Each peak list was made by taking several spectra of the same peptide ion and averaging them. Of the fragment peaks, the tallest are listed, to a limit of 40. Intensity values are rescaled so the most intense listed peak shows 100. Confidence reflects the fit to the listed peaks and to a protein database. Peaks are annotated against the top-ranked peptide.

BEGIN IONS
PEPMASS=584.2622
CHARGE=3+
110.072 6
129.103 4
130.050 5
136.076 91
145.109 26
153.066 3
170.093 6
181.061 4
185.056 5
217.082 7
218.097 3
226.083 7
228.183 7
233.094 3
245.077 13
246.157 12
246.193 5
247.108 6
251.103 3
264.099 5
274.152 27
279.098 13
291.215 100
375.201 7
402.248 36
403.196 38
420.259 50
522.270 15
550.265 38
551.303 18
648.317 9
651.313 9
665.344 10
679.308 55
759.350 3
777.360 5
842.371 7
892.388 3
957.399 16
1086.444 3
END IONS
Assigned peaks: y1 +K[+144.1021] at 291.215 | y2 +E at 420.259 | y3 +M at 551.303 | y4 +N at 665.344 | b1 +[+144.1021]-E at 274.152 | b2 +E at 403.196 | b3 +F at 550.265 | b4 +E at 679.308 | b5 +Y at 842.371 | b6 +D at 957.399 | b7 +E at 1086.444 | y2-H2O at 402.248 | y4-NH3 at 648.317 | y5-NH3 at 777.360 | y6-NH3 at 892.388 | a1 at 246.157 | a2 at 375.201 | a3 at 522.270 | a4 at 651.313 | int(DE-CO) at 217.082 | int(DE) at 245.077 | int(YD-CO) at 251.103 | int(YD) at 279.098 | Y immonium at 136.076 | whole tag at 145.109
Best match: [+144.1021]-EEFEYDENMEK[+144.1021]
Conf.: 99%
PTMs: an iTRAQ 4-plex tag on the N-terminus and an iTRAQ 4-plex tag on K11
Intensity explained: 89%
Bonds covered: 10 of 10
Order not shown by the fragments: none

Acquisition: Organism(s): Plasmodium falciparum. Spectra were acquired by HCD fragmentation.